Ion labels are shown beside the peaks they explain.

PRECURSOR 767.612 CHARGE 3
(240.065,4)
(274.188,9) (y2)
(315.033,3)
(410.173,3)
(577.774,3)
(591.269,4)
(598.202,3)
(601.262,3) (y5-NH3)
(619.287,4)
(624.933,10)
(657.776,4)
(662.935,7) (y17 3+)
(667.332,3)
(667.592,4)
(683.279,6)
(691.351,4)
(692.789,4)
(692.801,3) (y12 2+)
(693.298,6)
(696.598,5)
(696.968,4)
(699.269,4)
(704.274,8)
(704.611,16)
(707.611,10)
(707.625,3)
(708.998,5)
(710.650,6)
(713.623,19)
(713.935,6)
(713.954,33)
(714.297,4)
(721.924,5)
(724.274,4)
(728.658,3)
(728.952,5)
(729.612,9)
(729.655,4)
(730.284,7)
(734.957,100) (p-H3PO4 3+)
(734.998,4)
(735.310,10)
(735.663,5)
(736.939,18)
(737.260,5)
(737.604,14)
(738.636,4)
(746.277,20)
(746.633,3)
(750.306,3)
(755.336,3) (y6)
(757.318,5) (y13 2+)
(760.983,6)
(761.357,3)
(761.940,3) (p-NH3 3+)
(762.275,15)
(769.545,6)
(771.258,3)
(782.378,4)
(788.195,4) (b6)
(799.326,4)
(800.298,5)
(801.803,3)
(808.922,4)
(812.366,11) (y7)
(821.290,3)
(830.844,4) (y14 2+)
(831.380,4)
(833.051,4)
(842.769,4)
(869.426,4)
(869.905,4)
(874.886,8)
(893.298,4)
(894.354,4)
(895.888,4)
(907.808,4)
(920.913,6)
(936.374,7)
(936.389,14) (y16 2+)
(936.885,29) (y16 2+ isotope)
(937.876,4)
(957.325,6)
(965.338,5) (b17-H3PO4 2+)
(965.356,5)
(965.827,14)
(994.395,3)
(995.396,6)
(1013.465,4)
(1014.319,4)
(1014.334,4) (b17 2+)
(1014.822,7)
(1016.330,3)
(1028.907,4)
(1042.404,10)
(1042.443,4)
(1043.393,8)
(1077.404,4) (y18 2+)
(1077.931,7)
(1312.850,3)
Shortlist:
* M[Oxidation]S[Phospho]DPNM[Oxidation]EANSHYGHNDDVR - highly likely
PTMs: oxidation on M1, phosphorylation on S2 and oxidation on M6
Matched intensity: 29%
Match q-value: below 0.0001
Neutral mass: 2299.814 Da
Order not fixed by the main ion series: P4-N5, A8-Y12, H14-D17, V18-R19

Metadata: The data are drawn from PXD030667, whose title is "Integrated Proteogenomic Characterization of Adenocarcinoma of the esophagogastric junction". The biological source of the sample is Homo sapiens. Digestion enzyme: trypsin. Data acquired on autoflex.